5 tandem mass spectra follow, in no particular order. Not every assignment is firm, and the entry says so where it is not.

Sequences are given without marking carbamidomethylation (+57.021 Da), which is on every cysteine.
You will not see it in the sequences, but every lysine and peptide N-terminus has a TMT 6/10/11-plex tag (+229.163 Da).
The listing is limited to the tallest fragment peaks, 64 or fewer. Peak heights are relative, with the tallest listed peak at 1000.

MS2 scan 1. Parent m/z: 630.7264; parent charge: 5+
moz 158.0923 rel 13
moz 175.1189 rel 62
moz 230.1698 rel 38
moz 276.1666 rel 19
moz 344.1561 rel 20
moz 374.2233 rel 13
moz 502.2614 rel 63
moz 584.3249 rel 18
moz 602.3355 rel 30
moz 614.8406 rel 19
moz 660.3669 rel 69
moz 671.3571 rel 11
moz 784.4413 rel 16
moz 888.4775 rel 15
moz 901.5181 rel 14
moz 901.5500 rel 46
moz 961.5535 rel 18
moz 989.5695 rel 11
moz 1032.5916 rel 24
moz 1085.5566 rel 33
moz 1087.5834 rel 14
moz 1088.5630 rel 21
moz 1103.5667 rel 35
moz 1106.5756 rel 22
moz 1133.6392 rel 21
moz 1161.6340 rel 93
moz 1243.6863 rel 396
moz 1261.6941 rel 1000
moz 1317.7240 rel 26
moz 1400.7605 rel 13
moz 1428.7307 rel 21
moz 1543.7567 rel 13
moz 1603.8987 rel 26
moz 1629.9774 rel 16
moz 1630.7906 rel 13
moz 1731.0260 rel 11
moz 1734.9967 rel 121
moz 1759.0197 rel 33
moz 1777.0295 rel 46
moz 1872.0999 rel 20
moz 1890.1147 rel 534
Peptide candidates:
* MKENAEVGTTSN[Deamidated]GYKAYDPETR	90%
Molecular formula: C127[13C]12H220N31[15N]3O46S; Mass error: +0.0 ppm; Matched intensity: 27%; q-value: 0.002; Source protein: Desmocollin-2 (DSC2, Q02487)
What each peak is:
moz 158.0923 rel 13 assignment y1-NH3
moz 175.1189 rel 62 assignment y1
moz 230.1698 rel 38 assignment whole tag
moz 276.1666 rel 19 assignment y2
moz 344.1561 rel 20 assignment ?
moz 374.2233 rel 13 assignment ?
moz 502.2614 rel 63 assignment y4
moz 584.3249 rel 18 assignment ?
moz 602.3355 rel 30 assignment ?
moz 614.8406 rel 19 assignment ?
moz 660.3669 rel 69 assignment ?
moz 671.3571 rel 11 assignment ?
moz 784.4413 rel 16 assignment ?
moz 888.4775 rel 15 assignment ?
moz 901.5181 rel 14 assignment ?
moz 901.5500 rel 46 assignment ?
moz 961.5535 rel 18 assignment b4
moz 989.5695 rel 11 assignment ?
moz 1032.5916 rel 24 assignment b5
moz 1085.5566 rel 33 assignment ?
moz 1087.5834 rel 14 assignment ?
moz 1088.5630 rel 21 assignment ?
moz 1103.5667 rel 35 assignment ?
moz 1106.5756 rel 22 assignment ?
moz 1133.6392 rel 21 assignment a6
moz 1161.6340 rel 93 assignment b6
moz 1243.6863 rel 396 assignment b7-NH3
moz 1261.6941 rel 1000 assignment ?
moz 1317.7240 rel 26 assignment b8
moz 1400.7605 rel 13 assignment b9-H2O
moz 1428.7307 rel 21 assignment y10
moz 1543.7567 rel 13 assignment y11
moz 1603.8987 rel 26 assignment ?
moz 1629.9774 rel 16 assignment ?
moz 1630.7906 rel 13 assignment y12
moz 1731.0260 rel 11 assignment ?
moz 1734.9967 rel 121 assignment ?
moz 1759.0197 rel 33 assignment ?
moz 1777.0295 rel 46 assignment ?
moz 1872.0999 rel 20 assignment ?
moz 1890.1147 rel 534 assignment ?

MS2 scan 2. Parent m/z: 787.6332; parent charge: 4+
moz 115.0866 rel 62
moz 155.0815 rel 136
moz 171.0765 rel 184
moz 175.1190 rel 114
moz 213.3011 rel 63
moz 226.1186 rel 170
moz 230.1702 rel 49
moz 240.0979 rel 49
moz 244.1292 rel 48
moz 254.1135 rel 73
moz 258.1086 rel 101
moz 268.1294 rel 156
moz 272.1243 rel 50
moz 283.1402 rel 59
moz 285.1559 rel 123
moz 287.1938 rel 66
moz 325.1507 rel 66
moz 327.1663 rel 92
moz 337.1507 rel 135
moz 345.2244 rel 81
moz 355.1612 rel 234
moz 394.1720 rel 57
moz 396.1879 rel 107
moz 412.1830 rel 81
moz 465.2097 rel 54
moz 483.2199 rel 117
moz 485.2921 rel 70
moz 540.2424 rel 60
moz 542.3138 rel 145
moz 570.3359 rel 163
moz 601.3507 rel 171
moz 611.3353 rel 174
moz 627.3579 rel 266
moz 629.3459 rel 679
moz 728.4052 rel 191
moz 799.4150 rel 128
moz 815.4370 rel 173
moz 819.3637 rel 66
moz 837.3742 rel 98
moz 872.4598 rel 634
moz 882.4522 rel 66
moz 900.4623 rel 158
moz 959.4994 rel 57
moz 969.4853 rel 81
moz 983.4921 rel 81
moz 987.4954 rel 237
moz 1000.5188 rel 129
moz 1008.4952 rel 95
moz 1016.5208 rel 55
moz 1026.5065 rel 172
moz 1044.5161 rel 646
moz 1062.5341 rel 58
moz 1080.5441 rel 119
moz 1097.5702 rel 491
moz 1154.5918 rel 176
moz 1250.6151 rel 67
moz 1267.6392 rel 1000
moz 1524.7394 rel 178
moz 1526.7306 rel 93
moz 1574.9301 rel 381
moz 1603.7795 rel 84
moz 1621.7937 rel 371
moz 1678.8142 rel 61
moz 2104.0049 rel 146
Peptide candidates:
* GPTGSP[Oxidation]GTSGPP[Oxidation]GSAGPP[Oxidation]GSP[Oxidation]GPQGSTGPQGIR	70%
What each peak is:
moz 115.0866 rel 62 assignment ?
moz 155.0815 rel 136 assignment internal-GP
moz 171.0765 rel 184 assignment internal-P[Oxidation]G
moz 175.1190 rel 114 assignment y1
moz 213.3011 rel 63 assignment ?
moz 226.1186 rel 170 assignment internal-PQ
moz 230.1702 rel 49 assignment whole tag
moz 240.0979 rel 49 assignment internal-GSP[Oxidation]-H2O
moz 244.1292 rel 48 assignment ?
moz 254.1135 rel 73 assignment internal-P[Oxidation]GT-H2O
moz 258.1086 rel 101 assignment internal-GSP[Oxidation]
moz 268.1294 rel 156 assignment internal-GPP[Oxidation]
moz 272.1243 rel 50 assignment internal-P[Oxidation]GT
moz 283.1402 rel 59 assignment internal-GPQ
moz 285.1559 rel 123 assignment ?
moz 287.1938 rel 66 assignment b1
moz 325.1507 rel 66 assignment internal-GPP[Oxidation]G
moz 327.1663 rel 92 assignment ?
moz 337.1507 rel 135 assignment ?
moz 345.2244 rel 81 assignment y3
moz 355.1612 rel 234 assignment internal-SGPP[Oxidation]
moz 394.1720 rel 57 assignment ?
moz 396.1879 rel 107 assignment internal-P[Oxidation]GPQ
moz 412.1830 rel 81 assignment ?
moz 465.2097 rel 54 assignment ?
moz 483.2199 rel 117 assignment internal-PP[Oxidation]GSAG
moz 485.2921 rel 70 assignment b3
moz 540.2424 rel 60 assignment internal-P[Oxidation]GPQGS
moz 542.3138 rel 145 assignment b4
moz 570.3359 rel 163 assignment y5
moz 601.3507 rel 171 assignment a5
moz 611.3353 rel 174 assignment b5-H2O
moz 627.3579 rel 266 assignment y6
moz 629.3459 rel 679 assignment b5
moz 728.4052 rel 191 assignment y7
moz 799.4150 rel 128 assignment b7
moz 815.4370 rel 173 assignment y8
moz 819.3637 rel 66 assignment ?
moz 837.3742 rel 98 assignment ?
moz 872.4598 rel 634 assignment y9
moz 882.4522 rel 66 assignment b8-H2O
moz 900.4623 rel 158 assignment b8
moz 959.4994 rel 57 assignment a9
moz 969.4853 rel 81 assignment b9-H2O
moz 983.4921 rel 81 assignment y10-NH3
moz 987.4954 rel 237 assignment b9
moz 1000.5188 rel 129 assignment y10
moz 1008.4952 rel 95 assignment ?
moz 1016.5208 rel 55 assignment a10
moz 1026.5065 rel 172 assignment b10-H2O
moz 1044.5161 rel 646 assignment b10
moz 1062.5341 rel 58 assignment ?
moz 1080.5441 rel 119 assignment y11-NH3
moz 1097.5702 rel 491 assignment y11
moz 1154.5918 rel 176 assignment y12
moz 1250.6151 rel 67 assignment y13-NH3
moz 1267.6392 rel 1000 assignment y13
moz 1524.7394 rel 178 assignment y16
moz 1526.7306 rel 93 assignment b16
moz 1574.9301 rel 381 assignment ?
moz 1603.7795 rel 84 assignment y17-H2O
moz 1621.7937 rel 371 assignment y17
moz 1678.8142 rel 61 assignment y18
moz 2104.0049 rel 146 assignment y23

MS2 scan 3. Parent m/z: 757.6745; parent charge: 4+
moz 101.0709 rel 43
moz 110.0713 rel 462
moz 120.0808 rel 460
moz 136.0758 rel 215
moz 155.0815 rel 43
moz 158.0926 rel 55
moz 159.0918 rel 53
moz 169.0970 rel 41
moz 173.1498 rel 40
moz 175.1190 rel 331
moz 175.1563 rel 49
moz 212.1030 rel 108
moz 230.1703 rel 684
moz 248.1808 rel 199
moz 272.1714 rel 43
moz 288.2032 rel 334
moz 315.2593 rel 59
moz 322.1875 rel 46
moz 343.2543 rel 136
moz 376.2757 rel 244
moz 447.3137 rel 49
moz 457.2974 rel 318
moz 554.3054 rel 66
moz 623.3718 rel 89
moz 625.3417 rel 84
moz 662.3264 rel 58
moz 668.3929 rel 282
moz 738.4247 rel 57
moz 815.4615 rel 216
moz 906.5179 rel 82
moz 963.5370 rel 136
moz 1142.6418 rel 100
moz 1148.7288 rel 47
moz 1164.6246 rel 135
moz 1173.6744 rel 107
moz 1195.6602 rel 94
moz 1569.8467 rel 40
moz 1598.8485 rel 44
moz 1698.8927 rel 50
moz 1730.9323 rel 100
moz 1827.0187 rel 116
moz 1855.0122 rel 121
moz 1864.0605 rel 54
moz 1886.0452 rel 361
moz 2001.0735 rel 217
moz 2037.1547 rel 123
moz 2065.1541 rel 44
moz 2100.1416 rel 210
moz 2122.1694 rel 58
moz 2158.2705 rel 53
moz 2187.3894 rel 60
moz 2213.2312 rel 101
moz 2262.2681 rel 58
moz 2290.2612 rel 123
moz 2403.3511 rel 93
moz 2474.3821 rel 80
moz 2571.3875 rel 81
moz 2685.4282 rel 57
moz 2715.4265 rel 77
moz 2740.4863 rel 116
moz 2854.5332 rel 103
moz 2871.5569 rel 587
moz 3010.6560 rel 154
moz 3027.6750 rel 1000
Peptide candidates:
* LNPNFLVDFGKEPLGPALAHELR and a sodium ion in place of a proton (+21.982 Da), position not fixed by the fragments	90%
Source protein: Methanethiol oxidase (SELENBP1, Q13228)
What each peak is:
moz 101.0709 rel 43 assignment ?
moz 110.0713 rel 462 assignment imm. H
moz 120.0808 rel 460 assignment imm. F
moz 136.0758 rel 215 assignment ?
moz 155.0815 rel 43 assignment internal-GP
moz 158.0926 rel 55 assignment y1-NH3
moz 159.0918 rel 53 assignment ?
moz 169.0970 rel 41 assignment internal-PA
moz 173.1498 rel 40 assignment ?
moz 175.1190 rel 331 assignment y1
moz 175.1563 rel 49 assignment ?
moz 212.1030 rel 108 assignment internal-NP
moz 230.1703 rel 684 assignment whole tag
moz 248.1808 rel 199 assignment ?
moz 272.1714 rel 43 assignment ?
moz 288.2032 rel 334 assignment y2
moz 315.2593 rel 59 assignment a1
moz 322.1875 rel 46 assignment internal-LAH
moz 343.2543 rel 136 assignment b1
moz 376.2757 rel 244 assignment ?
moz 447.3137 rel 49 assignment ?
moz 457.2974 rel 318 assignment b2
moz 554.3054 rel 66 assignment y4
moz 623.3718 rel 89 assignment ?
moz 625.3417 rel 84 assignment y5
moz 662.3264 rel 58 assignment ?
moz 668.3929 rel 282 assignment b4
moz 738.4247 rel 57 assignment y6
moz 815.4615 rel 216 assignment b5
moz 906.5179 rel 82 assignment y8
moz 963.5370 rel 136 assignment y9
moz 1142.6418 rel 100 assignment b8
moz 1148.7288 rel 47 assignment ?
moz 1164.6246 rel 135 assignment ?
moz 1173.6744 rel 107 assignment y11
moz 1195.6602 rel 94 assignment ?
moz 1569.8467 rel 40 assignment ?
moz 1598.8485 rel 44 assignment ?
moz 1698.8927 rel 50 assignment ?
moz 1730.9323 rel 100 assignment ?
moz 1827.0187 rel 116 assignment a12
moz 1855.0122 rel 121 assignment b12
moz 1864.0605 rel 54 assignment ?
moz 1886.0452 rel 361 assignment y15
moz 2001.0735 rel 217 assignment y16
moz 2037.1547 rel 123 assignment a14
moz 2065.1541 rel 44 assignment b14
moz 2100.1416 rel 210 assignment y17
moz 2122.1694 rel 58 assignment b15
moz 2158.2705 rel 53 assignment ?
moz 2187.3894 rel 60 assignment ?
moz 2213.2312 rel 101 assignment y18
moz 2262.2681 rel 58 assignment a17
moz 2290.2612 rel 123 assignment b17
moz 2403.3511 rel 93 assignment b18
moz 2474.3821 rel 80 assignment b19
moz 2571.3875 rel 81 assignment y21
moz 2685.4282 rel 57 assignment y22
moz 2715.4265 rel 77 assignment ?
moz 2740.4863 rel 116 assignment b21
moz 2854.5332 rel 103 assignment ?
moz 2871.5569 rel 587 assignment ?
moz 3010.6560 rel 154 assignment ?
moz 3027.6750 rel 1000 assignment precursor

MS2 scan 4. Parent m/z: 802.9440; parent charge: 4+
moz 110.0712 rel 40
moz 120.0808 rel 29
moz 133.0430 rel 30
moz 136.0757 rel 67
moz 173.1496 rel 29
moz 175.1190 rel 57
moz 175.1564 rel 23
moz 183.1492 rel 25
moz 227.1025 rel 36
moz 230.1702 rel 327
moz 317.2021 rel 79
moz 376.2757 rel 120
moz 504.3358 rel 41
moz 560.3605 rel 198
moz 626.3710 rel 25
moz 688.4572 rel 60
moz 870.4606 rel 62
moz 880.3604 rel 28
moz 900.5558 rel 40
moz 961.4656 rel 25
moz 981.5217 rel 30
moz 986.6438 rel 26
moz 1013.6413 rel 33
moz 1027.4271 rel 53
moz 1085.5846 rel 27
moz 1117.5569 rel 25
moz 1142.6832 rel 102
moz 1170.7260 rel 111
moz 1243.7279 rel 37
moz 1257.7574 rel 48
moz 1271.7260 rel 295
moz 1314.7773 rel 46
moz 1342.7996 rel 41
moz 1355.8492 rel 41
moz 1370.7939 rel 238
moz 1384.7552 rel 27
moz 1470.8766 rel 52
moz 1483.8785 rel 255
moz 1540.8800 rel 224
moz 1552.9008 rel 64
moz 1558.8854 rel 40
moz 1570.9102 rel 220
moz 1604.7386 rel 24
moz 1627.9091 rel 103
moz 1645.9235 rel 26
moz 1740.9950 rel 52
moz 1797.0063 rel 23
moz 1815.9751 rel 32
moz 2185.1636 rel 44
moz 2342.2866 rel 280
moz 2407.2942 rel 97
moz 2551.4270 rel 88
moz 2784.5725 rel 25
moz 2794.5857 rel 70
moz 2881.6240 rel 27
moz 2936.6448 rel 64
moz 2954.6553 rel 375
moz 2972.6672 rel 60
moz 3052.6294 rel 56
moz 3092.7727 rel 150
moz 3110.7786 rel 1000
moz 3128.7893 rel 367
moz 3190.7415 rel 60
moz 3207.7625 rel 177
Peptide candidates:
* SPEKIEEVLSPEGSPSKS[Phospho]PSK	90%
Molecular formula: C127[13C]16H239N28[15N]4O47P; Mass error: +0.6 ppm; Matched intensity: 43%; Source protein: Gamma-adducin (ADD3, Q9UEY8)
What each peak is:
moz 110.0712 rel 40 assignment ?
moz 120.0808 rel 29 assignment ?
moz 133.0430 rel 30 assignment ?
moz 136.0757 rel 67 assignment ?
moz 173.1496 rel 29 assignment ?
moz 175.1190 rel 57 assignment ?
moz 175.1564 rel 23 assignment ?
moz 183.1492 rel 25 assignment ?
moz 227.1025 rel 36 assignment ?
moz 230.1702 rel 327 assignment whole tag
moz 317.2021 rel 79 assignment b1
moz 376.2757 rel 120 assignment y1
moz 504.3358 rel 41 assignment ?
moz 560.3605 rel 198 assignment y3
moz 626.3710 rel 25 assignment ?
moz 688.4572 rel 60 assignment ?
moz 870.4606 rel 62 assignment ?
moz 880.3604 rel 28 assignment ?
moz 900.5558 rel 40 assignment b4
moz 961.4656 rel 25 assignment ?
moz 981.5217 rel 30 assignment ?
moz 986.6438 rel 26 assignment y5-H3PO4
moz 1013.6413 rel 33 assignment b5
moz 1027.4271 rel 53 assignment ?
moz 1085.5846 rel 27 assignment ?
moz 1117.5569 rel 25 assignment ?
moz 1142.6832 rel 102 assignment b6
moz 1170.7260 rel 111 assignment y7-H3PO4
moz 1243.7279 rel 37 assignment a7
moz 1257.7574 rel 48 assignment y8-H3PO4
moz 1271.7260 rel 295 assignment b7
moz 1314.7773 rel 46 assignment y9-H3PO4
moz 1342.7996 rel 41 assignment a8
moz 1355.8492 rel 41 assignment ?
moz 1370.7939 rel 238 assignment b8
moz 1384.7552 rel 27 assignment ?
moz 1470.8766 rel 52 assignment ?
moz 1483.8785 rel 255 assignment b9
moz 1540.8800 rel 224 assignment y11-H3PO4
moz 1552.9008 rel 64 assignment b10-H2O
moz 1558.8854 rel 40 assignment ?
moz 1570.9102 rel 220 assignment b10
moz 1604.7386 rel 24 assignment ?
moz 1627.9091 rel 103 assignment y12-H3PO4
moz 1645.9235 rel 26 assignment ?
moz 1740.9950 rel 52 assignment y13-H3PO4
moz 1797.0063 rel 23 assignment b12
moz 1815.9751 rel 32 assignment ?
moz 2185.1636 rel 44 assignment ?
moz 2342.2866 rel 280 assignment ?
moz 2407.2942 rel 97 assignment ?
moz 2551.4270 rel 88 assignment b18-H3PO4
moz 2784.5725 rel 25 assignment ?
moz 2794.5857 rel 70 assignment y20-H3PO4
moz 2881.6240 rel 27 assignment ?
moz 2936.6448 rel 64 assignment ?
moz 2954.6553 rel 375 assignment ?
moz 2972.6672 rel 60 assignment ?
moz 3052.6294 rel 56 assignment ?
moz 3092.7727 rel 150 assignment ?
moz 3110.7786 rel 1000 assignment ?
moz 3128.7893 rel 367 assignment ?
moz 3190.7415 rel 60 assignment ?
moz 3207.7625 rel 177 assignment ?

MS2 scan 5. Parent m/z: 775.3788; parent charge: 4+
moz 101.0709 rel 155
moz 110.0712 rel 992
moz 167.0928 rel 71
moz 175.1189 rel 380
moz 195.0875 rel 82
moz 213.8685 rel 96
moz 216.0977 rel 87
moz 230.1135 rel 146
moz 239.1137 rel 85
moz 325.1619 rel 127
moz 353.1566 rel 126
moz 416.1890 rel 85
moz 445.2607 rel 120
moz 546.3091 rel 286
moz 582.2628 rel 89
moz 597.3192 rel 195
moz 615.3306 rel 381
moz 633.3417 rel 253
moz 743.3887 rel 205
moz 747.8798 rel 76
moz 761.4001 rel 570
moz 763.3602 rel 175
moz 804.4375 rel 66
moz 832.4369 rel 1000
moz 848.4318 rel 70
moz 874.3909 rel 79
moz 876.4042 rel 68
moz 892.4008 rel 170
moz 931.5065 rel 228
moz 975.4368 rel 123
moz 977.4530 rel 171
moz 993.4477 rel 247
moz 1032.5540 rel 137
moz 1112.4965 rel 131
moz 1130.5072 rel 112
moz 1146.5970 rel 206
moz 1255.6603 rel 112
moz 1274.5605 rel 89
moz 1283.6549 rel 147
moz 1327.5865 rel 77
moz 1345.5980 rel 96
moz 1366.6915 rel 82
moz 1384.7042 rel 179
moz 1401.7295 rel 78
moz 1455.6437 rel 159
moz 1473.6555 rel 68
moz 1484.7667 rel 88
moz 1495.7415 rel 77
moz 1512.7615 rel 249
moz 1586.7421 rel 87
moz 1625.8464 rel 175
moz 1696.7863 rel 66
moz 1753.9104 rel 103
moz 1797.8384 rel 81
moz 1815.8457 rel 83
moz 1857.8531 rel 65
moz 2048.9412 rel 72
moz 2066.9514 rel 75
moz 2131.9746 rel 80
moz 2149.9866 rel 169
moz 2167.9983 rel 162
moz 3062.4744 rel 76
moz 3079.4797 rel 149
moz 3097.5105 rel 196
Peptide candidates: unknown

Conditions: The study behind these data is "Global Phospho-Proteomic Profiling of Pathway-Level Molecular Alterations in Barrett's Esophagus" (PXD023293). The origin of the sample is Homo sapiens. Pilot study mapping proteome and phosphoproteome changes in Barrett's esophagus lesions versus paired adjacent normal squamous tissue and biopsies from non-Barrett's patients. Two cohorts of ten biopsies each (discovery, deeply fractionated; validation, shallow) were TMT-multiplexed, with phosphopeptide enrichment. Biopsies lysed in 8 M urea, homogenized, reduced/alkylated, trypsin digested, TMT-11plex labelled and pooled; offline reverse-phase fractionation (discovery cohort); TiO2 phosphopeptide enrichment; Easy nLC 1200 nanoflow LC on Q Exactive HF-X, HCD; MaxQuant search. Protein digestion was performed with trypsin. For these measurements the instrument was Q Exactive HF-X. Fragments with a clear isotope pattern were recalculated as singly charged ions.